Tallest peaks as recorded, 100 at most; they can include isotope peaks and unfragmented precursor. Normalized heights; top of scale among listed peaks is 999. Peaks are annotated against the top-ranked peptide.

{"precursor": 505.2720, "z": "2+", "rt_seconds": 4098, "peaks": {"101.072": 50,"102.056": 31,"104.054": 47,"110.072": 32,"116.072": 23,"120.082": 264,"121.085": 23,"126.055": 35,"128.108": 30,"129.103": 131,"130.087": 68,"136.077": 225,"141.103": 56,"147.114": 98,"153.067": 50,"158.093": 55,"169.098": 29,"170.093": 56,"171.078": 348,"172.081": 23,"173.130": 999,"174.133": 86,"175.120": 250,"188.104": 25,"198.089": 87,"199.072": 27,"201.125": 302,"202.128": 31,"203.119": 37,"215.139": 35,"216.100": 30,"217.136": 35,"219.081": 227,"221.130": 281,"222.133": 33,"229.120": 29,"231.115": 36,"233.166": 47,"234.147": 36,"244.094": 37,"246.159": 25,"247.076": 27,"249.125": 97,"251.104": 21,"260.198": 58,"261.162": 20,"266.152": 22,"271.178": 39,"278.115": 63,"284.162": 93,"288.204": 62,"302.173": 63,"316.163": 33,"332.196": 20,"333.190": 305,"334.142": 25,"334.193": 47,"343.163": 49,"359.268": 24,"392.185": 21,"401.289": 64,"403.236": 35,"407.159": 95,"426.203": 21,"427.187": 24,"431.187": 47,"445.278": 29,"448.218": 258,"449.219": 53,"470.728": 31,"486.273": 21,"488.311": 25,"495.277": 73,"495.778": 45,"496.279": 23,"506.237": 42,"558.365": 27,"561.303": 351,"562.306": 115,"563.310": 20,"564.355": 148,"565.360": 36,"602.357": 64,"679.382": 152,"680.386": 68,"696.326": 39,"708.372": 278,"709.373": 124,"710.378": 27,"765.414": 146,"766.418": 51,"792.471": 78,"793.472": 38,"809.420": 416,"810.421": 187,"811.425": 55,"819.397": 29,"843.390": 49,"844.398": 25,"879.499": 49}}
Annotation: 175.120 [y1+ +R] | 246.159 [y2+ +A] | 333.190 [y3+ +S] | 448.218 [y4+ +D] | 561.303 [y5+ +I] | 708.372 [y6+ +F] | 809.420 [y7+ +T] | 201.125 [b2+ +SL] | 302.173 [b3+ +T] | 158.093 [y1-NH3+] | 316.163 [y3-NH3+] | 431.187 [y4-NH3+] | 216.100 [y4-NH3++] | 284.162 [b3-H2O+] | 173.130 [a2+] | 215.139 [LT internal] | 221.130 [TF-CO internal] | 229.120 [ID internal] | 231.115 [TF-H2O internal] | 233.166 [FI-CO internal] | 249.125 [TF internal] | 261.162 [FI internal] | 120.082 [Imm-F] | 121.085 [Imm-F isotope] | 174.133 [a2+ isotope] | 202.128 [b2+ isotope] | 222.133 [TF-CO internal isotope] | 334.193 [y3+ isotope] | 449.219 [y4+ isotope] | 562.306 [y5+ isotope] | 563.310 [y5+ 2nd isotope] | 709.373 [y6+ isotope] | 710.378 [y6+ 2nd isotope] | 810.421 [y7+ isotope] | 811.425 [y7+ 2nd isotope]
Proposed sequence: SLTFIDSAR
ID confidence: 99%
PTMs: none
Formula: C44H72N12O15
Calculated mass: 1008.5240 Da
Matched intensity: 57%
Backbone bonds with an ion: 7 of 8
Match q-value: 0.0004
Protein match: RNA methyltransferase (CAALFM_C403780CA, A0A1D8PLX3)
Protein's organism: Candida albicans
Precursor neutral mass: 1008.529 Da
Likely co-fragmented peptide: DMYNEVLK, charge 2, m/z 506.25; its peaks: 147.114 [y1+] | 247.076 [b2+] | 260.198 [y2+] | 359.268 [y3+] | 488.311 [y4+] | 602.357 [y5+] | 765.414 [y6+]

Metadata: Sample from Candida albicans. Proteins were proteolysed with trypsin. MS/MS on LTQ Orbitrap Elite, fragmentation by HCD.